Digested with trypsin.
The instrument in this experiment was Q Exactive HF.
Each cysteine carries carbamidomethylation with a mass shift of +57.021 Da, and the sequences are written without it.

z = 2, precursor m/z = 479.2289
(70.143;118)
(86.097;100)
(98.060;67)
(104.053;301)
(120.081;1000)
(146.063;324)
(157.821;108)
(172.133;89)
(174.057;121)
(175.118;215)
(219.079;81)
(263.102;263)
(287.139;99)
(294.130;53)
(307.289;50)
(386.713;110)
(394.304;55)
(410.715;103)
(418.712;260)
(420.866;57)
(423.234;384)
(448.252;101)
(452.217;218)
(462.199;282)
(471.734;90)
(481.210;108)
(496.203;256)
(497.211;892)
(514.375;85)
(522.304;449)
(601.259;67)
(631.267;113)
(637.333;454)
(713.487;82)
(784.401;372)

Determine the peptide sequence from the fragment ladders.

With a charge of 2+, the precursor at m/z 479.2289 amounts to 956.443 Da as a neutral molecule.

y series, C-terminal residue first, counted from water plus a proton (19.018):
y1 175.118: +156.100 = R
y3 423.234: +248.116 = a gap (could be F + T, in either order)
y4 522.304: +99.070 = V
y5 637.333: +115.029 = D
y6 784.401: +147.068 = F
Whole peptide (MH+) minus the last y ion: 173.05 = M with the terminal +42.01

These steps get as far as [Acetyl]-MFDV<gap 248.116>R, leaving the gaps open.

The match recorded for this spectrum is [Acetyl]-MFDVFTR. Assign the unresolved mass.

248.116 = FT (calculated 248.116)
Total: 956.443 Da calculated, 956.443 Da from the precursor.

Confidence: confident
Fragment assignments:
imm M 104.05
imm F 120.08
a1 146.06
b1 174.06
y1 175.12
int(FD) 263.10
y3 423.23
y4 522.30
y5 637.33
y6 784.40